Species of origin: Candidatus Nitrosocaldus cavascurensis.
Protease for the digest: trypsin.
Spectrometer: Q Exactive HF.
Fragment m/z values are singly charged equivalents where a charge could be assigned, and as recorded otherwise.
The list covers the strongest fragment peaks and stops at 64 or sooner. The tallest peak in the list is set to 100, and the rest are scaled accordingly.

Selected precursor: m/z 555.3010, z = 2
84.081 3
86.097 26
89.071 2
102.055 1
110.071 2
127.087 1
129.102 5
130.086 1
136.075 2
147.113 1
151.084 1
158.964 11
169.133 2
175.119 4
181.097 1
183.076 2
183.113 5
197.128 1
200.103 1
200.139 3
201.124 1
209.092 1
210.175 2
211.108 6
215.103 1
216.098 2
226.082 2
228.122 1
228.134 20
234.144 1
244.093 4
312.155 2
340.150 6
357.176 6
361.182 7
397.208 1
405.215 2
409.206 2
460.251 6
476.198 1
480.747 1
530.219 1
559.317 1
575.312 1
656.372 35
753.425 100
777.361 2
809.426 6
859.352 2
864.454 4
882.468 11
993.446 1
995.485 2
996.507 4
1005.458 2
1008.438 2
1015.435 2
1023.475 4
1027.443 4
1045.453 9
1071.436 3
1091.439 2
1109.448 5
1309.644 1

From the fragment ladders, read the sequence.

The precursor m/z of 555.3010 at charge 2+ translates to a neutral mass of 1108.587 Da.

Stepping through the y ions from the C-terminus, beginning from water plus a proton (19.018):
y1 175.119: +156.101 = R
y(n) 361.182: +186.063 = a mass that would fit W, or A + D, or E + G
y(n) 460.251: +99.069 = V
y(n) 559.317: +99.066 = V
y(n) 656.372: +97.055 = P
y(n) 753.425: +97.053 = P
y(n) 882.468: +129.043 = E
y(n) 996.507: +114.039 = N
Taking the last y ion from MH+ leaves 113.09 = L/I

b fragments, read from the N-terminus, starting with one proton (1.007):
b2 228.134: +227.127 = a mass that would fit A + R, or L/I + N, or Q + V
b3 357.176: +129.042 = E

What the steps support is LNEPPVV[186.063]R; they leave the rest open. I and L are not distinguished.

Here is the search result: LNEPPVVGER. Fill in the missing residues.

GE weighs 186.064, for the gap of 186.063.
Peptide mass: 1108.588 Da (calculated).

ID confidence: 0.99
Fragment annotation: 86.097 [immonium L/I]; 102.055 [immonium E]; 169.133 [int. PV-28]; 175.119 [y1]; 197.128 [int. PV]; 200.139 [a2]; 211.108 [b2-17]; 216.098 [int. NE-28]; 226.082 [int. NE-18]; 228.134 [b2]; 244.093 [int. NE]; 340.150 [b3-17]; 357.176 [b3]; 361.182 [y3]; 460.251 [y4]; 559.317 [y5]; 656.372 [y6]; 753.425 [y7]; 864.454 [y8-18]; 882.468 [y8]; 996.507 [y9]